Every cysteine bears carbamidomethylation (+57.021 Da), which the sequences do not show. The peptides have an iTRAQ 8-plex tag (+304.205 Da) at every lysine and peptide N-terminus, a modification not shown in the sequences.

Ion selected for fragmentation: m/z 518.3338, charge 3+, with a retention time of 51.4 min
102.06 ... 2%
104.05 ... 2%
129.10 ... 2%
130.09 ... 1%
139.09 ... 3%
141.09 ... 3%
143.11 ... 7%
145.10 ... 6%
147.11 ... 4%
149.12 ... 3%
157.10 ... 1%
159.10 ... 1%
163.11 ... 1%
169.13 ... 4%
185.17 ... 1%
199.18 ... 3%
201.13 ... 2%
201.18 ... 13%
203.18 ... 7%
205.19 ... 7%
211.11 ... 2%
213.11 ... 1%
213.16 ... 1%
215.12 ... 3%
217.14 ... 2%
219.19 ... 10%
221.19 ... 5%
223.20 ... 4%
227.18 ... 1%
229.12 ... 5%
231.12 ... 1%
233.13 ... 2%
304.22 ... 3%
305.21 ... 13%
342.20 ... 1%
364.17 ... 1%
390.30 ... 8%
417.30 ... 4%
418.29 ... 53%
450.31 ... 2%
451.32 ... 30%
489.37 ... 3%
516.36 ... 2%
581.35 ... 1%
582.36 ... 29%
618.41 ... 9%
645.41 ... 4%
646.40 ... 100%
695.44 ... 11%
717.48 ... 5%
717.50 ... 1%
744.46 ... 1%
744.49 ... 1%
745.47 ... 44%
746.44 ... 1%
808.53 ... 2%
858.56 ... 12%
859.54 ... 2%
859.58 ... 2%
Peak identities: 451.32 [y1], 582.36 [y2], 695.44 [y3], 808.53 [y4], 418.29 [b1], 646.40 [b3], 745.47 [b4], 858.56 [b5], 390.30 [a1], 489.37 [a2], 618.41 [a3], 717.48 [a4], 185.17 [internal VL-28], 199.18 [internal LL-28], 211.11 [internal VE-18], 213.16 [internal VL], 227.18 [internal LL], 229.12 [internal VE], 342.20 [internal EVL], 102.06 [Imm-E], 104.05 [Imm-M], 305.21 [intact tag]
Proposed peptides:
* IVEVLLMK 0.90
* IVEVILMK 0.10
Elemental formula: C58[13C]14H129N15[15N]2O17S
Error: -5.6 ppm
Matched intensity: 74%
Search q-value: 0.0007
Residues the ladder does not order: V2-E3

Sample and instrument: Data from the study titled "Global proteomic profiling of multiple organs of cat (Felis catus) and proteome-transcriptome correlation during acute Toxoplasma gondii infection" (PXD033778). Origin (species): Felis catus. Sample conditions: time: 7 days post-infection. For digestion, trypsin was used. Instrument = TripleTOF 5600.